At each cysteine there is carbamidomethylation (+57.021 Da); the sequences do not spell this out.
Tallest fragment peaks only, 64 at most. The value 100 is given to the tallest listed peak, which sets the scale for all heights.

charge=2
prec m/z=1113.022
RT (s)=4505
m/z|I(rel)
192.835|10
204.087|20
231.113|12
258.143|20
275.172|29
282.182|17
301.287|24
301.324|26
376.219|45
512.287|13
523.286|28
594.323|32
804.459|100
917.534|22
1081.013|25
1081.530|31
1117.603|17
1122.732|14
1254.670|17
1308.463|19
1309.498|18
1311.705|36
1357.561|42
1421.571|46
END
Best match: GDTFSCM(+15.99)VGHEALPLAFTQK
Est. probability: 90%
Calculated monoisotopic mass: 2224.0293 Da
Protein: Immunoglobulin heavy constant alpha 1 (IGHA1, P01876)
Stretches of unproven order: G1-V8, H10-A12, P14-L15, Q19-K20
Matched peaks: y2 = 275.172; y3 = 376.219; y4 = 523.286; y5 = 594.323; y7 = 804.459; y8 = 917.534; y11 = 1254.670; y12 = 1311.705; b13 = 1421.571; y2-NH3 = 258.143; precursor-CH4SO++ = 1081.013; int ALP = 282.182

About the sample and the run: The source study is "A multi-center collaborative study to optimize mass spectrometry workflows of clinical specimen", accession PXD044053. Organism(s): Homo sapiens. Digestion enzyme: trypsin. Fragmentation type: HCD.